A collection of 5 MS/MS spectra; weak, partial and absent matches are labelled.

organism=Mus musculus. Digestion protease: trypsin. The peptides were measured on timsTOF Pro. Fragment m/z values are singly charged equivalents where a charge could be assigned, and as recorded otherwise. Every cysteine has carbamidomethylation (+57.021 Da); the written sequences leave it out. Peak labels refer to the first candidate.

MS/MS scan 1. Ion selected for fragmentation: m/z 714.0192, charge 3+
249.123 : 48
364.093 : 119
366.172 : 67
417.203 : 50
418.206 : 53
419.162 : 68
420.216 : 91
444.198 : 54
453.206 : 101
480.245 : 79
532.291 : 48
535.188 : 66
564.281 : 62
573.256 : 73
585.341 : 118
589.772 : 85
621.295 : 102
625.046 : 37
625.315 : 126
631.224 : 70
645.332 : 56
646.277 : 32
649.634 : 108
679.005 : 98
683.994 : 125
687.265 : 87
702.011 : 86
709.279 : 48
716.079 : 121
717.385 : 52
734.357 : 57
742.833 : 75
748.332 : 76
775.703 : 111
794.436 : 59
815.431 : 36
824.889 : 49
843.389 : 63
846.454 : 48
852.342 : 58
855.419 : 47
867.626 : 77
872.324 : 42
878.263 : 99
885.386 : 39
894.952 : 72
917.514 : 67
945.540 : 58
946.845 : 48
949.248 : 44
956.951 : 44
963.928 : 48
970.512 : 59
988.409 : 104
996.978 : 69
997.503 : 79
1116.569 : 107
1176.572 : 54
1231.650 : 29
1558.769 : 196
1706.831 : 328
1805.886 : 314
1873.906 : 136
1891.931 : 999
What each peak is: y_5 (645.33), y_7 +VA (815.43), y_13 (1558.77), y_16 +SVF (1891.93), y_17++ +T (996.98), b_2 +FT (249.12), y_16-H2O (1873.91), b_5-H2O (564.28), b_10-NH3++ (573.26)
Suggested sequence: FTSVFSNELHYVANELNR (confidence 90%)
Modifications: none; Matched intensity: 27%; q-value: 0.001; From protein: Family with sequence similarity 55, member C (Nxpe3, B9EKK6)

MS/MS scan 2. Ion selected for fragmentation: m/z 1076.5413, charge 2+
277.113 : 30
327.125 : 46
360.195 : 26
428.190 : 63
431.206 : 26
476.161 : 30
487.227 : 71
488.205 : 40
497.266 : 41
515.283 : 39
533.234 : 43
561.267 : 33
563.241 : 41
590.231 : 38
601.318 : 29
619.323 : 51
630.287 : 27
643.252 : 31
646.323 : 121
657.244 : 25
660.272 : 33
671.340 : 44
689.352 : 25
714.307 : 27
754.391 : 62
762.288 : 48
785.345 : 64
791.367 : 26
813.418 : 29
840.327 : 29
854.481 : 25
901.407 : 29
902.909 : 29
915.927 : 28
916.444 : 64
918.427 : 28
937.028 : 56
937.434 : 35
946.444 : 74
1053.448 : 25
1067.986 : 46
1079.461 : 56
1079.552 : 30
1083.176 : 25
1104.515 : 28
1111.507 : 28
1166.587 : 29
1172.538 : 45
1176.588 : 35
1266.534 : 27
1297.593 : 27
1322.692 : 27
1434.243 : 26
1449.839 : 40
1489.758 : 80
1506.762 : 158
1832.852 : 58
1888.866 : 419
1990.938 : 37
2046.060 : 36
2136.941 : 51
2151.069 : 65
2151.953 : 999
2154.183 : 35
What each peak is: y_6 (671.34), y_12 (1322.69), y_14 +PS (1506.76), b_6 (533.23), b_7 +I (646.32), y_14-NH3 (1489.76)
Suggested sequence: MSGGSLIPSPNQQALSPQPSR (confidence 60%)

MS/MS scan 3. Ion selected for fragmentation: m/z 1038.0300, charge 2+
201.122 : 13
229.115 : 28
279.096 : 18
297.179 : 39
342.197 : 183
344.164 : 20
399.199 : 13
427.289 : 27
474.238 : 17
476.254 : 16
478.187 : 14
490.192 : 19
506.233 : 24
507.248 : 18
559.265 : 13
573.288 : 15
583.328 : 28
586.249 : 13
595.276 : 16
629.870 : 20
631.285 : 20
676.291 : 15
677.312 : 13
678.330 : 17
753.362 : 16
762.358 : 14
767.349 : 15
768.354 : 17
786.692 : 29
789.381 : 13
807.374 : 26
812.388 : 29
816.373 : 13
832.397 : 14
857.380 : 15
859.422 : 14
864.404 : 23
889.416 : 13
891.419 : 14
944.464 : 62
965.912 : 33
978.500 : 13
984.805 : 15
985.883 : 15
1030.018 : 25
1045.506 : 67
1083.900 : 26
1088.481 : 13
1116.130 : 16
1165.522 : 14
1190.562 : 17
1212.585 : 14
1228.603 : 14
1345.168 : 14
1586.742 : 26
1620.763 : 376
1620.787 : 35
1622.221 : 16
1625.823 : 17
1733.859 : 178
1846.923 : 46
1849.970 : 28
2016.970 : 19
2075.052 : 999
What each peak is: y_4 (506.23), y_8 (944.46), y_9 +T (1045.51), y_13++ (762.36), y_14 +P (1620.76), y_15 +L (1733.86), y_16 +I (1846.92), b_2 +DI (229.12), b_3 +I (342.20), b_12++ (678.33), y_7-H2O (789.38), y_13-H2O++ (753.36), a_2 (201.12), internal PTYDVT (677.31)
Suggested sequence: DIILPTYDVTHSTLEAMR (confidence 90%)
Modifications: none; Matched intensity: 35%; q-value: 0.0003; From protein: Protein O-glucosyltransferase 3 (Poglut3, G5E897)

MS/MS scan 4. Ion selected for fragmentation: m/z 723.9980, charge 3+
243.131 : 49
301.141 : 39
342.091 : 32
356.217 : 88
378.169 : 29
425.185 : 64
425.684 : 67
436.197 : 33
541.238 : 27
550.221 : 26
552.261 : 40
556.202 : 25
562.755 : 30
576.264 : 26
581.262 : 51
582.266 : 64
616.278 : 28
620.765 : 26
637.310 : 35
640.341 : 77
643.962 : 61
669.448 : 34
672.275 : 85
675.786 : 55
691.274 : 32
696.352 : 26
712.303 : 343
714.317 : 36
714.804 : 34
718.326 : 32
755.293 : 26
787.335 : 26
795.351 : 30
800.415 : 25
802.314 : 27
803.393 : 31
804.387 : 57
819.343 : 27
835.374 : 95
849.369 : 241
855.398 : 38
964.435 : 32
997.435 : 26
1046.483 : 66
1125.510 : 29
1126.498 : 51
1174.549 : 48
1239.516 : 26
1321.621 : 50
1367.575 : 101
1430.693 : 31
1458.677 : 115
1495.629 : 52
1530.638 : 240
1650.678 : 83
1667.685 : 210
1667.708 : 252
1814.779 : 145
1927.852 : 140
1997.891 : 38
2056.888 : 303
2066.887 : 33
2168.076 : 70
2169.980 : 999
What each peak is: y_4 (581.26), y_5 +M (712.30), y_6 +H (849.37), y_6++ (425.19), y_9++ +GAF (562.76), y_10 +D (1239.52), y_11 +Q (1367.58), y_12 +Y (1530.64), y_13 +H (1667.71), y_14 +F (1814.78), y_15 +L (1927.85), y_15++ (964.44), y_16 +E (2056.89), b_2 +IE (243.13), b_3 +L (356.22), b_5 +FH (640.34), b_6 +Y (803.39), b_8 +QD (1046.48), b_9++ +G (552.26), b_10 +A (1174.55), b_11 +F (1321.62), b_12 +H (1458.68), b_13++ +M (795.35), y_11-NH3++ (675.79), y_13-NH3 (1650.68), parent-NH3+++ (718.33), parent (2169.98), y_6++ isotope (425.68)
Suggested sequence: IELFHYQDGAFHMQYDR (confidence 99%)
Modifications: none; Matched intensity: 71%; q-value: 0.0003; From protein: Protein disulfide-isomerase A5 (Pdia5, Q921X9)

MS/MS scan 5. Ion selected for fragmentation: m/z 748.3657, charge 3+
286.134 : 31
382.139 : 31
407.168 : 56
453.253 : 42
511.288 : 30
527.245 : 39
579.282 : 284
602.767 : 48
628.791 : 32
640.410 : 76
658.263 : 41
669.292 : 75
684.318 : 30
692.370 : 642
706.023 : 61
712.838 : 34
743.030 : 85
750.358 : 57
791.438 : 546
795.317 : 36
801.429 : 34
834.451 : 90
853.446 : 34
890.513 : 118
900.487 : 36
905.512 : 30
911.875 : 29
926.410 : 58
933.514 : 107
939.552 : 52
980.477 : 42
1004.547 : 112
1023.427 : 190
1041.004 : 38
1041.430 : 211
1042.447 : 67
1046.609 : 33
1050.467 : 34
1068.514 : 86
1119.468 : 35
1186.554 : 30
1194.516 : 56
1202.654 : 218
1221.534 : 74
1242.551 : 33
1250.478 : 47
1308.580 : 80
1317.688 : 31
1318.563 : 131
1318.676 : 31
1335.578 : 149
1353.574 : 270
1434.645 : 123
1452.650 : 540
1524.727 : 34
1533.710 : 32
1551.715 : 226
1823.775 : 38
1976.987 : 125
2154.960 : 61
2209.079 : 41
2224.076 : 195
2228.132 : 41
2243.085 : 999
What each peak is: y_4 (579.28), y_5 +L (692.37), y_6 +V (791.44), y_7 +V (890.51), y_8 +N (1004.55), y_10 +PT (1202.65), y_11 +D (1317.69), y_16 (1976.99), b_3 +EHD (382.14), b_6++ +FFH (407.17), b_7 +L (926.41), b_8 +D (1041.43), b_11 +PTN (1353.57), b_12 +V (1452.65), b_13 +V (1551.72), y_16-NH3++ (980.48), b_5-H2O (658.26), b_6-H2O (795.32), b_8-H2O (1023.43), b_10-H2O (1221.53), b_11-H2O (1335.58), b_12-H2O (1434.65), b_13-H2O (1533.71), parent (2243.09), internal PTNVV (511.29)
Suggested sequence: EHDFFHLDPTNVVLFEQR (confidence 99%)
Modifications: none; Matched intensity: 71%; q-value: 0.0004; From protein: UDP-N-acetylhexosamine pyrophosphorylase-like protein 1 (Uap1l1, Q3TW96)